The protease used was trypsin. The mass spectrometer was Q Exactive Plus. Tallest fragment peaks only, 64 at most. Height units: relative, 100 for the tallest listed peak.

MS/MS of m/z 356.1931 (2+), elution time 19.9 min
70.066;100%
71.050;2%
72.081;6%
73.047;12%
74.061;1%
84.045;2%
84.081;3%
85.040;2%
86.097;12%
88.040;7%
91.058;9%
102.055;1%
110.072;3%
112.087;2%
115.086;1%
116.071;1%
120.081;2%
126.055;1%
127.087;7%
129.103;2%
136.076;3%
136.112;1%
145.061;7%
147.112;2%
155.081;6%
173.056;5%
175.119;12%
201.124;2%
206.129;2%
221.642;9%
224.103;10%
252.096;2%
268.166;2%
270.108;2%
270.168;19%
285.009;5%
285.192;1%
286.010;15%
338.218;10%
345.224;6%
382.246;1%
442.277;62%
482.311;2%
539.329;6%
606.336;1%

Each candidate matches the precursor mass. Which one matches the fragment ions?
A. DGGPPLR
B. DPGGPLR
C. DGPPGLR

C
Looking at matched b and y ions, we get 5 for A, 4 for B and 8 for C.

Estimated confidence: probable
Identified fragments: imm. P 70.07; y4 442.28; y5++ 270.17; imm. L/I 86.10; y1 175.12; y4++ 221.64; a2 145.06; int GP-CO 127.09; a1 88.04; y3 345.22; int GP 155.08; y5 539.33; b2 173.06; int PGL 268.17; b3-H2O 252.10; imm. R-NH3 112.09; b3 270.11